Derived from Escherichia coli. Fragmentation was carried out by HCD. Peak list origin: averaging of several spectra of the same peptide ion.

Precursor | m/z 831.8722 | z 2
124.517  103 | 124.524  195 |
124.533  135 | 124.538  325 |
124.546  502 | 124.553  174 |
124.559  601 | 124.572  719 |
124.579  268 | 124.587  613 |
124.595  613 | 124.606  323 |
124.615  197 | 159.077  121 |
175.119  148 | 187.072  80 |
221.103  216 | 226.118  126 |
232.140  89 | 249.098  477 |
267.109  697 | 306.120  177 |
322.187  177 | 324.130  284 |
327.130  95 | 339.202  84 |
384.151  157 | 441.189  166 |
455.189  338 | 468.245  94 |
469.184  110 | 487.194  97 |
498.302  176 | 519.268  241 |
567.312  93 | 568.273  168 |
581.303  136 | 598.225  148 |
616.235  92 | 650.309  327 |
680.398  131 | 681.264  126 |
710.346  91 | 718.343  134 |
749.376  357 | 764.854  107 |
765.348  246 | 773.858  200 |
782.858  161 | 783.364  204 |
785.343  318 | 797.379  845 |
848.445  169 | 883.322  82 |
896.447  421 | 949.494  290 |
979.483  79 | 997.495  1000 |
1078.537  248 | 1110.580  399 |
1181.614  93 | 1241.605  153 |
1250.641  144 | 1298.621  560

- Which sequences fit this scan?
  DAQS(+79.97)ALTVSETTFGR [0.99]

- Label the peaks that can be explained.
  a(2) at 159.077; y(1) at 175.119; b(2) at 187.072; y(2) at 232.140; b(4)-H3PO4 at 384.151; b(5)-H3PO4 at 455.189; b(6)-H3PO4 at 568.273; y(5) at 581.303; y(6) at 710.346; y(14)-H2O^2+ at 765.348; y(7) at 797.379; y(8) at 896.447; y(9)-H2O at 979.483; y(9) at 997.495; y(10) at 1110.580; y(11) at 1181.614; y(12)-H3PO4 at 1250.641

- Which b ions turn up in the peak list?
  b2.